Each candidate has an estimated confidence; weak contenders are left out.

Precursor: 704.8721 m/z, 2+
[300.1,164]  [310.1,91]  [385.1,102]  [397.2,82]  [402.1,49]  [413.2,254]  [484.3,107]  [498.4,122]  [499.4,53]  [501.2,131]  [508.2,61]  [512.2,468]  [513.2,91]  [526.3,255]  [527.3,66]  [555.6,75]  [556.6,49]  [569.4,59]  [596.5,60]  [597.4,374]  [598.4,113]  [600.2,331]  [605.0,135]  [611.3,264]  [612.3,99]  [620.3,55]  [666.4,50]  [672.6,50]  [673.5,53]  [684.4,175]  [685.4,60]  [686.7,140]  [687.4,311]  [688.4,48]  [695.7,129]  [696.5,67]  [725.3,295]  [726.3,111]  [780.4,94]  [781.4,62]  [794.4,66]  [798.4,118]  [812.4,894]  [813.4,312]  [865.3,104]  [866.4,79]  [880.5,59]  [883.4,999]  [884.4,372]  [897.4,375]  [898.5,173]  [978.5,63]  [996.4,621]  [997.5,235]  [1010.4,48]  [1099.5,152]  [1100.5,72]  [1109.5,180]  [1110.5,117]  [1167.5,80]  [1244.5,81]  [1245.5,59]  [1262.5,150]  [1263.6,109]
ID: AEVILASNVN[Deamidated]SYK
Confidence in the match: very strong
Modifications: deamidation on N10
Backbone bonds with an ion: 11 of 12
Measured neutral mass: 1407.730 Da
Order not shown by the fragments: A1-E2
Fragment annotation: b(3) at 300.1 | y(2) at 310.1 | a(4) at 385.1 | y(3) at 397.2 | b(4) at 413.2 | a(5) at 498.4 | b(5)-H2O at 508.2 | y(4) at 512.2 | y(4) isotope at 513.2 | b(5) at 526.3 | b(5) isotope at 527.3 | a(6) at 569.4 | b(6) at 597.4 | b(6) isotope at 598.4 | y(11)^2 at 605.0 | y(5) at 611.3 | y(5) isotope at 612.3 | b(7)-H2O at 666.4 | b(7) at 684.4 | b(7) isotope at 685.4 | precursor-H2O^2 at 695.7 | y(6) at 725.3 | y(6) isotope at 726.3 | b(8)-H2O at 780.4 | y(7)-H2O at 794.4 | b(8) at 798.4 | y(7) at 812.4 | y(7) isotope at 813.4 | y(8)-H2O at 865.3 | b(9)-NH3 at 880.5 | y(8) at 883.4 | y(8) isotope at 884.4 | b(9) at 897.4 | b(9) isotope at 898.5 | y(9)-H2O at 978.5 | y(9) at 996.4 | y(9) isotope at 997.5 | b(11) at 1099.5 | b(11) isotope at 1100.5 | y(10) at 1109.5 | y(10) isotope at 1110.5 | b(12)-H2O at 1244.5 | b(12) at 1262.5 | b(12) isotope at 1263.6

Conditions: Proteins were proteolysed with trypsin. How were the spectra acquired? On LTQ Orbitrap Velos, using CID. The fragment scans are low resolution (about ±0.5 m/z).